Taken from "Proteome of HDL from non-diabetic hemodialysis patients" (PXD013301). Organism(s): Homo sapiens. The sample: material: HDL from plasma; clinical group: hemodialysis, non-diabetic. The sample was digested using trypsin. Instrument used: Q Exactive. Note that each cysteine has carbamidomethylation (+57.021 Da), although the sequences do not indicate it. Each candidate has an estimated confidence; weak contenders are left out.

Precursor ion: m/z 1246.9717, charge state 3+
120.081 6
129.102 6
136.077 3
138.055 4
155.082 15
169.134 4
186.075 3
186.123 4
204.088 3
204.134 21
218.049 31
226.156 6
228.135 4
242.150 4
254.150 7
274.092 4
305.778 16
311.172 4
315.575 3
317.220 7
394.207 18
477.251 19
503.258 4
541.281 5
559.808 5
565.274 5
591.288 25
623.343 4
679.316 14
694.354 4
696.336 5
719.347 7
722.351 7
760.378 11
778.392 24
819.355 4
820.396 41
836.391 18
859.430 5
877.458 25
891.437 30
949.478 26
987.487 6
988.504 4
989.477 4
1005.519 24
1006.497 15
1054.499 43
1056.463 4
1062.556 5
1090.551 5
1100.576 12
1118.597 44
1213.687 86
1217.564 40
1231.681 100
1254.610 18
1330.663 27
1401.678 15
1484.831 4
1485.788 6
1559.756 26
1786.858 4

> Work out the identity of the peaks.
y2+ +GK 204.134
y3+ +L 317.220
y4+ +C 477.251
y5+ +N 591.288
y6+ +Q 719.347
y7+ +T 820.396
y8+ +A 891.437
y9+ +Y 1054.499
y10+ +Y 1217.564
y11+ +L 1330.663
y12+ +A 1401.678
y14+ +GT 1559.756
y16+ +NL 1786.858
y23++ 1254.610
b5+ 565.274
b6+ +N 679.316
b7+ +V 778.392
b8+ +V 877.458
b9+ +Q 1005.519
b9++ 503.258
b10+ +L 1118.597
b10++ 559.808
b11+ +L 1231.681
b14+ +PGV 1484.831
y1-H2O+ 129.102
y2-H2O+ 186.123
b7-H2O+ 760.378
b8-H2O+ 859.430
b9-H2O+ 987.487
b9-NH3+ 988.504
b10-H2O+ 1100.576
b11-H2O+ 1213.687
internal-PG 155.082
internal-VQ 228.135
internal-QL 242.150
internal-PGV 254.150
internal-PGVG 311.172
immonium F 120.081
immonium Y 136.077

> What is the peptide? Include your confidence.
EQAVHNVVQLLPGVGTFYNLGTALYYATQNCLGK
Certainty: almost certain, 99%

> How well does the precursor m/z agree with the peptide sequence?
The m/z should be 1246.9698 in theory, so the error is +1.5 ppm.

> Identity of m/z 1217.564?
For m/z 1217.564, the assignment is y10+: the last 10 residues (YYATQNCLGK), charge 1+.

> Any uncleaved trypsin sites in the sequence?
The peptide contains none.